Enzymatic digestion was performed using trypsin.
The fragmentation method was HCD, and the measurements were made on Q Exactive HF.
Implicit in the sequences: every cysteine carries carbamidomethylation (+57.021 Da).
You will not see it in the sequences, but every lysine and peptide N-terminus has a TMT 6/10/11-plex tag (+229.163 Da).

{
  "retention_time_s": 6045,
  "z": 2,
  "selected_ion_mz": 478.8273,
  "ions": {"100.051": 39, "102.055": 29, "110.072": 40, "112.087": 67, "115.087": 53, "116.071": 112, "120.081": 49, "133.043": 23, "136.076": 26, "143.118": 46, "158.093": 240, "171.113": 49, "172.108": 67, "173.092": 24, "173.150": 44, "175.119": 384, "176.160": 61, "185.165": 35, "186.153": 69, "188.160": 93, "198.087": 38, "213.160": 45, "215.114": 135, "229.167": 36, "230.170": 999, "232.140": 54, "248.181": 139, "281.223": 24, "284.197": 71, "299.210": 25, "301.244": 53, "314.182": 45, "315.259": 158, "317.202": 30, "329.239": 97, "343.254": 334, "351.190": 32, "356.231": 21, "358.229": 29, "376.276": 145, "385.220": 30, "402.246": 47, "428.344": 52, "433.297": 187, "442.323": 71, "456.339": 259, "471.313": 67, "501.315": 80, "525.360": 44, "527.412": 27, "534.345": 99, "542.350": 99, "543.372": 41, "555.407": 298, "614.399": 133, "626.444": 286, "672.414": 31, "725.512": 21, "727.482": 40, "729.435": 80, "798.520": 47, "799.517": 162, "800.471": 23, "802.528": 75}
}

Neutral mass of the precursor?
955.640 Da, calculated as (m/z − 1.00728) × 2.

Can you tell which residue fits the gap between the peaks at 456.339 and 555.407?
The separation is 99.068, consistent with valine (V) at residue mass 99.068.

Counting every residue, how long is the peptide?
Residues: 7.

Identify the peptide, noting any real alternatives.
LIVAVGR (98%)

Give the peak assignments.
230.170 [intact tag], 175.119 [y1], 343.254 [b1], 555.407 [b3], 626.444 [b4], 456.339 [b2], 158.093 [y1-NH3], 315.259 [a1], 215.114 [y2-NH3], 614.399 [y6], 501.315 [y5], 284.197 [int. IVA], 112.087 [imm. R-NH3], 232.140 [y2], 428.344 [a2], 171.113 [int. VA], 402.246 [y4], 143.118 [int. VA-CO], 213.160 [int. IV], 314.182 [y3-NH3], 185.165 [int. IV-CO], 385.220 [y4-NH3], 527.412 [a3], 725.512 [b5]

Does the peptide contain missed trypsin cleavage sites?
No missed cleavages.